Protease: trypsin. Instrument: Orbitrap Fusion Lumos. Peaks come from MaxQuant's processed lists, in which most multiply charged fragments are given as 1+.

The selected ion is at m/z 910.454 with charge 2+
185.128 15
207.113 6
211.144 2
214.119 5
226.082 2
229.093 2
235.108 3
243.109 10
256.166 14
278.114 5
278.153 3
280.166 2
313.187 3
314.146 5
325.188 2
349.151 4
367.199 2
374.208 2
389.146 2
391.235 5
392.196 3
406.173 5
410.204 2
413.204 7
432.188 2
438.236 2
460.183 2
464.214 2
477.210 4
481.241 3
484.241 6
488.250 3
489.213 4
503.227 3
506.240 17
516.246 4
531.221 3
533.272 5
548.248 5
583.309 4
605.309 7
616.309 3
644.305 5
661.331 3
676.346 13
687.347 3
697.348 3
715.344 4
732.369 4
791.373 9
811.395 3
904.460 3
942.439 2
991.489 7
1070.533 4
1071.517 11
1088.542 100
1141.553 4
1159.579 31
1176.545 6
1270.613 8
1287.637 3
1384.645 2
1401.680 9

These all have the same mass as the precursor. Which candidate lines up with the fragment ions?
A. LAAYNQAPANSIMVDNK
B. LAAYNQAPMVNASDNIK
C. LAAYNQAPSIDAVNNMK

The answer is C, LAAYNQAPSIDAVNNMK. Matched b and y ions by option: 10 for A, 10 for B and 17 for C.

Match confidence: almost certain
Assigned peaks: 278.153: y2 | 392.196: y3 | 506.240: y4 | 605.309: y5 | 676.346: y6 | 791.373: y7 | 904.460: y8 | 991.489: y9 | 1088.542: y10 | 1159.579: y11 | 1287.637: y12 | 1401.680: y13 | 185.128: b2 | 256.166: b3 | 533.272: b5 | 661.331: b6 | 732.369: b7 | 489.213: y4-NH3 | 1070.533: y10-H2O | 1071.517: y10-NH3 | 1270.613: y12-NH3 | 1384.645: y13-NH3 | 516.246: b5-NH3 | 644.305: b6-NH3 | 715.344: b7-NH3 | 207.113: int. AY-CO | 214.119: int. VN | 229.093: int. NN | 235.108: int. AY | 243.109: int. NQ | 278.114: int. YN | 314.146: int. NQA | 349.151: int. AYN | 406.173: int. YNQ | 413.204: int. PSID | 477.210: int. AYNQ | 484.241: int. PSIDA | 583.309: int. PSIDAV